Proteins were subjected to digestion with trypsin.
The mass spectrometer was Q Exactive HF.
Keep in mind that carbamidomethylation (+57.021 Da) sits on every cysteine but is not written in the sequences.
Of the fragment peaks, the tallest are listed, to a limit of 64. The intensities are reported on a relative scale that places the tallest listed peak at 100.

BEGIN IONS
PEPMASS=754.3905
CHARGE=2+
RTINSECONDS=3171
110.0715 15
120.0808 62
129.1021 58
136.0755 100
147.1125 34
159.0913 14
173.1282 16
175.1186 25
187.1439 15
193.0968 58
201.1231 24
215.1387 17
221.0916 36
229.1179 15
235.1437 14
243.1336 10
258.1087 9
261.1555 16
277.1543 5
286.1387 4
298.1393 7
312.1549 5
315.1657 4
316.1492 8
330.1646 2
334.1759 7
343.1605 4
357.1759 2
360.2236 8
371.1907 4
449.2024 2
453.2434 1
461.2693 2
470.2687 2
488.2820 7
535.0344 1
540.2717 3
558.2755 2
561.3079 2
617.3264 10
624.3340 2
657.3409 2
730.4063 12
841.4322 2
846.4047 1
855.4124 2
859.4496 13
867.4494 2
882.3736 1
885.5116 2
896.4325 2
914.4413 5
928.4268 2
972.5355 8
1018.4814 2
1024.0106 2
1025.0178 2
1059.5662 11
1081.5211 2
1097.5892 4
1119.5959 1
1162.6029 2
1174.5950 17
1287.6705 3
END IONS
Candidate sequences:
* GYLDSLEIEQVNK (prob. 90%)
Modifications: none; Chemical formula: C66H106N16O24; Calculated mass: 1506.7566 Da; Bond coverage: 11 of 12; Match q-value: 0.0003; Neutral mass: 1506.766 Da
Explained peaks: {"y1-H2O": 129.1021, "Imm-Y": 136.0755, "y1": 147.1125, "int. SL-CO": 173.1282, "a2": 193.0968, "int. SL": 201.1231, "int. LE-CO": 215.1387, "b2": 221.0916, "int. LD": 229.1179, "int. LE": 243.1336, "int. EQ": 258.1087, "y2": 261.1555, "int. YL": 277.1543, "int. LDS-H2O": 298.1393, "int. SLE-H2O": 312.1549, "int. LDS": 316.1492, "int. SLE": 330.1646, "b3": 334.1759, "int. EQV": 357.1759, "y3": 360.2236, "int. IEQ": 371.1907, "b4": 449.2024, "y4-H2O": 470.2687, "y4": 488.2820, "y5": 617.3264, "y6": 730.4063, "y7-H2O": 841.4322, "y7": 859.4496, "y8": 972.5355, "y9": 1059.5662, "y10": 1174.5950, "y11": 1287.6705}